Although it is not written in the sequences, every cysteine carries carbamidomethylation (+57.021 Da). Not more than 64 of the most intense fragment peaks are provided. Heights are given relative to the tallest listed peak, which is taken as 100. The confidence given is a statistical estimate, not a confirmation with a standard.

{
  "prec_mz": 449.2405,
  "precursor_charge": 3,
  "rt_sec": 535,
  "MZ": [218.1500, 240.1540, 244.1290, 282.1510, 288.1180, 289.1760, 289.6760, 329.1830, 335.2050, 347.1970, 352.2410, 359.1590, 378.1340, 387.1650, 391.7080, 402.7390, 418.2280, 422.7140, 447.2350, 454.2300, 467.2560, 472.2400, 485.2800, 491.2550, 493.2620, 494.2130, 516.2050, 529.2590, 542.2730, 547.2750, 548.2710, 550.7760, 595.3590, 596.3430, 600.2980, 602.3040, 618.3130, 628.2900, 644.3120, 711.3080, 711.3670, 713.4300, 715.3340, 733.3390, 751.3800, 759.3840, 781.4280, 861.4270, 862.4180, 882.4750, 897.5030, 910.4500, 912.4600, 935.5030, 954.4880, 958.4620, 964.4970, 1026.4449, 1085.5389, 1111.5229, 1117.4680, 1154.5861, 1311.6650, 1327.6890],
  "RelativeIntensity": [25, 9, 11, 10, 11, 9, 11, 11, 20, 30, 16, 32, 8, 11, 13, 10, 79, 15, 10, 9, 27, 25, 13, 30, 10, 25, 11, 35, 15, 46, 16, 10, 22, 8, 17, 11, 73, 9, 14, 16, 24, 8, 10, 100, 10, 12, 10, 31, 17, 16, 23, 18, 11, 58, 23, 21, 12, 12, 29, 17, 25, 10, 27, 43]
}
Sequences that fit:
#1 QKLDKDAEAEAK (confidence 0.99)
Mods: none
Chemical formula: C56H96N16O22
Calculated mass: 1344.6885 Da
Mass error: +8.3 ppm
Explained intensity: 56%
Cleavages seen: 8 of 11
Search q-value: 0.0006
Protein's organism: Flavobacterium johnsoniae
Residues the ladder does not order: Q1-D4
Peak annotations: 733.3390 [y7+] | 418.2280 [y4+] | 618.3130 [y6+] | 547.2750 [y5+] | 529.2590 [y5-H2O+] | 359.1590 [int DKD] | 861.4270 [y8+] | 347.1970 [y3+] | 491.2550 [b9-H2O++] | 467.2560 [b4-H2O+] | 218.1500 [y2+] | 472.2400 [int LDKD] | 711.3670 [b6-NH3+] | 595.3590 [b5-H2O+] | 958.4620 [y9-H2O+] | 910.4500 [b8-H2O+] | 600.2980 [b11++] | 1111.5229 [b10-NH3+] | 352.2410 [b3-H2O+] | 422.7140 [y8-NH3++] | 485.2800 [b4+] | 391.7080 [b7-NH3++] | 329.1830 [y3-H2O+] | 244.1290 [int DK] | 781.4280 [b7-H2O+] | 715.3340 [y7-H2O+] | 596.3430 [b5-NH3+]

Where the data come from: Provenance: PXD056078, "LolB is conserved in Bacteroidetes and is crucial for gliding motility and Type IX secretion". The sample under study is from Flavobacterium johnsoniae. The peptides come from proteins digested with trypsin. Note that the instrument was timsTOF Pro.